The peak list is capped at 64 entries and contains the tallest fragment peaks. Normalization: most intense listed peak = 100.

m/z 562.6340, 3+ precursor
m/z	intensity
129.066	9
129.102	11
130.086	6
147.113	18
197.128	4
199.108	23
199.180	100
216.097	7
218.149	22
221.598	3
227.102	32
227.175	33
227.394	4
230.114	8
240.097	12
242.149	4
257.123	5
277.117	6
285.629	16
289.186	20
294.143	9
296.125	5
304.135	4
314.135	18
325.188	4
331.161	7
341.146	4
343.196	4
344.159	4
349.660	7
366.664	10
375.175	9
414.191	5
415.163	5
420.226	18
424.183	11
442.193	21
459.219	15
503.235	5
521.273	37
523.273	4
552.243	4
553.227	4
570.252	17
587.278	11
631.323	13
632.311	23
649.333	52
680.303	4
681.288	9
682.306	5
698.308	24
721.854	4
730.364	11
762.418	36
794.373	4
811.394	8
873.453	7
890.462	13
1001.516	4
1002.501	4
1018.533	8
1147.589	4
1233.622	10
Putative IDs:
  LLPESQQQIQTMAAK (99%)
Modifications: none
Formula: C72H124N20O24S
Monoisotopic mass: 1684.8818 Da
Error: -1.0 ppm
Cleavages seen: 10 of 14
From protein: Putative lipoprotein YfiB (yfiB, P07021)
Organism: Escherichia coli
Precursor neutral mass: 1684.880 Da
Residues whose order the peaks leave open: P3-E4, S5-Q6
Fragment annotation:
y1: 147.113
y2: 218.149
y3: 289.186
y4: 420.226
y5: 521.273
y6: 649.333
y7: 762.418
y9: 1018.533
y11: 1233.622
y13(2+): 730.364
b2: 227.175
y1-H2O: 129.102
y1-NH3: 130.086
y6-H2O: 631.323
y6-NH3: 632.311
y8-NH3: 873.453
y13-NH3(2+): 721.854
a2: 199.180
internal PE-CO: 199.108
internal SQ: 216.097
internal PE: 227.102
internal QT: 230.114
internal QI: 242.149
internal QQ: 257.123
internal PES-H2O: 296.125
internal TMA: 304.135
internal PES: 314.135
internal IQT-H2O: 325.188
internal IQT: 343.196
internal PESQ: 442.193
internal PESQQ: 570.252
internal PESQQQ: 698.308

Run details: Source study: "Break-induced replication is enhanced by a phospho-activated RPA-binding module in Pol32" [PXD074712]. Species in the dataset: Escherichia coli and Saccharomyces cerevisiae. Sample conditions: material: recombinant Trx-Pol32 RBM (aa 248-264) fusion protein expressed in E. coli; treatment: in vitro kinase reaction with TAP-tagged Rim11. The protease here was trypsin. The mass spectrometer used was Orbitrap Exploris 480, with HCD as the fragmentation method.